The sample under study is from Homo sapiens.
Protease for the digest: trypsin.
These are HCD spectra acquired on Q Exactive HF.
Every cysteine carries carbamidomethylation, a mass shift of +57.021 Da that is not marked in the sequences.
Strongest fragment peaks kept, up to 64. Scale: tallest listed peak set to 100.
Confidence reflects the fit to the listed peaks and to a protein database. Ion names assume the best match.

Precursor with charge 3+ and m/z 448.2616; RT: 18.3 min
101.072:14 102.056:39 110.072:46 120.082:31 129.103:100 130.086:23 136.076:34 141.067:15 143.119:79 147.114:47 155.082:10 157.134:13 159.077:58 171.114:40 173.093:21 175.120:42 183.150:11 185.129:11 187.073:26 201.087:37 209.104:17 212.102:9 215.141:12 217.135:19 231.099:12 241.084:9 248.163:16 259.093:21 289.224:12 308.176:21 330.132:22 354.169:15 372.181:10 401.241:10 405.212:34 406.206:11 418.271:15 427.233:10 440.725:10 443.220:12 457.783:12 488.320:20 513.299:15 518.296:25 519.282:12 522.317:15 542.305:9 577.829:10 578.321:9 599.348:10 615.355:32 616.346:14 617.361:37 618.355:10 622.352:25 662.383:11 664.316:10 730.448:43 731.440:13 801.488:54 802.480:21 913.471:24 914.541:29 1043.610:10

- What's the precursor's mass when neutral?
  Evaluating 3 × (m/z − 1.00728) gives 1341.763 Da.

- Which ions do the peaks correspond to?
  y1 +K	147.114
y2 +K[Methyl]	289.224
y4 +QA	488.320
y5 +E	617.361
y6 +L	730.448
y7 +A	801.488
y7++	401.241
y8++ +L	457.783
y9 +E	1043.610
y9++	522.317
y11++ +AE	622.352
b2 +VA	171.114
y1-H2O	129.103
y1-NH3	130.086
y5-H2O	599.348
y9-H2O++	513.299
y10-H2O++	577.829
y10-NH3++	578.321
a2	143.119
int(AEE)	330.132
immonium Q	101.072
immonium E	102.056

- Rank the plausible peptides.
  VAEELALEQAK[Methyl]K
Confidence: 0.90

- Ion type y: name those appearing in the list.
  y1, y2, y4, y5, y6, y7, y8, y9 and y11.